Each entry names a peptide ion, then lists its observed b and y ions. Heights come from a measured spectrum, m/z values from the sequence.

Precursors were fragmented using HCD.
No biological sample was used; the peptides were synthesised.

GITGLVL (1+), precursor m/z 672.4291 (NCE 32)
```text
171.113 -- 20.00 "b2"
231.170 -- 29.00 "y2"
272.160 -- 83.98 "b3"
329.182 -- 100.00 "b4"
344.254 -- 2.00 "y3"
401.276 -- 1.00 "y4"
442.266 -- 79.00 "b5"
502.324 -- 3.00 "y5"
541.334 -- 26.00 "b6"
```

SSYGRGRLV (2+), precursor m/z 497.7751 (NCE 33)
```text
118.086 -- 14.55 "y1"
175.071 -- 54.54 "b2"
231.170 -- 20.00 "y2"
300.701 -- 3.64 "y5^2"
329.211 -- 7.28 "y6^2"
338.135 -- 3.64 "b3"
382.694 -- 100.00 "b7^2"
387.271 -- 3.64 "y3"
395.156 -- 1.82 "b4"
410.743 -- 18.18 "y7^2"
439.236 -- 43.63 "b8^2"
444.293 -- 52.73 "y4"
454.259 -- 10.91 "y8^2"
551.257 -- 12.73 "b5"
608.279 -- 3.64 "b6"
657.415 -- 5.45 "y6"
764.380 -- 1.82 "b7"
820.479 -- 3.64 "y7"
907.511 -- 1.82 "y8"
```

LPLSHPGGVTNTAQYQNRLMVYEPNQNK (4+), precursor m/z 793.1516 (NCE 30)
```text
147.113 -- 5.49 "y1"
211.144 -- 16.48 "b2"
261.156 -- 13.18 "y2"
300.659 -- 10.99 "y5^2"
380.211 -- 3.30 "b8^2"
389.214 -- 6.59 "y3"
411.260 -- 1.10 "b4"
429.745 -- 4.39 "b9^2"
446.712 -- 1.10 "y7^2"
480.269 -- 5.49 "b10^2"
503.257 -- 8.79 "y4"
537.291 -- 8.79 "b11^2"
545.275 -- 2.20 "y13^3"
548.319 -- 18.68 "b5"
587.814 -- 10.99 "b12^2"
600.310 -- 100.00 "y5"
618.308 -- 2.20 "y10^2"
623.333 -- 5.49 "b13^2"
645.666 -- 7.69 "b18^3"
683.361 -- 1.10 "b19^3"
687.362 -- 7.69 "b14^2"
702.393 -- 1.10 "b7"
729.353 -- 18.68 "y6"
753.380 -- 7.69 "y12^2"
759.415 -- 6.59 "b8"
771.374 -- 1.10 "y19^3"
817.409 -- 21.97 "y13^2"
857.432 -- 2.20 "b23^3"
858.483 -- 16.48 "b9"
874.763 -- 4.39 "y23^3"
892.416 -- 27.47 "y7"
898.941 -- 41.75 "y14^2"
920.449 -- 4.39 "y24^3"
949.459 -- 3.30 "y25^3"
959.531 -- 8.79 "b10"
962.970 -- 50.54 "y15^2"
967.995 -- 4.39 "b18^2"
991.484 -- 14.28 "y8"
998.489 -- 31.86 "y16^2"
1008.498 -- 2.20 "b27^3"
1019.505 -- 10.99 "y27^3"
1024.537 -- 6.59 "b19^2"
1049.013 -- 15.38 "y17^2"
1073.574 -- 10.99 "b11"
1090.057 -- 8.79 "b20^2"
1106.034 -- 8.79 "y18^2"
1122.525 -- 5.49 "y9"
1139.592 -- 7.69 "b21^2"
1174.621 -- 3.30 "b12"
1245.659 -- 5.49 "b13"
1285.645 -- 2.20 "b23^2"
1311.640 -- 8.79 "y23^2"
```

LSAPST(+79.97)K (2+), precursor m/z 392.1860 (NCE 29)
```text
147.113 -- 58.98 "y1"
201.123 -- 85.01 "b2"
512.212 -- 100.00 "y4"
583.249 -- 56.01 "y5"
670.281 -- 77.98 "y6"
```

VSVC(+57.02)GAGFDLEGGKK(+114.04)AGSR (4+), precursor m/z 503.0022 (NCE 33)
```text
175.119 -- 7.00 "y1"
187.108 -- 18.01 "b2"
292.167 -- 2.00 "y8^3"
319.172 -- 17.00 "y3"
380.725 -- 14.00 "y6^2"
390.210 -- 31.01 "y4"
409.236 -- 15.00 "y7^2"
437.746 -- 100.00 "y8^2"
446.207 -- 4.00 "b4"
502.268 -- 70.02 "y9^2"
558.810 -- 39.99 "y10^2"
575.278 -- 4.00 "y16^3"
616.323 -- 54.98 "y11^2"
631.287 -- 6.00 "b7"
632.347 -- 42.99 "y5"
689.857 -- 10.00 "y12^2"
718.368 -- 28.00 "y13^2"
753.887 -- 5.00 "y14^2"
760.442 -- 3.00 "y6"
782.397 -- 17.00 "y15^2"
817.464 -- 7.00 "y7"
862.413 -- 12.00 "y16^2"
874.485 -- 31.01 "y8"
893.382 -- 13.00 "b9"
1003.528 -- 10.00 "y9"
1116.612 -- 3.00 "y10"
1231.639 -- 3.00 "y11"
```

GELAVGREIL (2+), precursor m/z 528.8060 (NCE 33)
```text
132.102 -- 12.00 "y1"
187.071 -- 41.99 "b2"
245.186 -- 3.00 "y2"
300.155 -- 39.99 "b3"
343.713 -- 3.00 "y6^2"
371.193 -- 13.00 "b4"
470.261 -- 2.00 "b5"
530.330 -- 3.00 "y4"
587.351 -- 72.02 "y5"
683.383 -- 3.00 "b7"
686.420 -- 89.01 "y6"
757.457 -- 100.00 "y7"
812.426 -- 18.99 "b8"
870.541 -- 29.00 "y8"
925.510 -- 10.00 "b9"
```

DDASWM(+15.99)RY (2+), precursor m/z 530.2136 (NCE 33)
```text
182.081 -- 21.00 "y1"
231.061 -- 100.00 "b2"
302.098 -- 25.00 "b3"
336.152 -- 7.00 "y4^2"
338.182 -- 18.01 "y2"
379.668 -- 7.00 "y5^2"
389.130 -- 7.00 "b4"
415.187 -- 1.00 "y6^2"
485.218 -- 39.99 "y3"
671.297 -- 56.98 "y4"
758.329 -- 70.02 "y5"
829.366 -- 32.01 "y6"
```

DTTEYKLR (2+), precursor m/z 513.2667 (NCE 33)
```text
175.119 -- 26.00 "y1"
217.082 -- 22.00 "b2"
288.203 -- 17.00 "y2"
290.184 -- 3.00 "y4^2"
354.706 -- 6.00 "y5^2"
405.229 -- 45.00 "y6^2"
416.298 -- 29.00 "y3"
447.172 -- 5.00 "b4"
455.753 -- 28.00 "y7^2"
579.361 -- 100.00 "y4"
708.404 -- 74.02 "y5"
809.452 -- 96.00 "y6"
851.415 -- 3.00 "b7"
910.499 -- 2.00 "y7"
```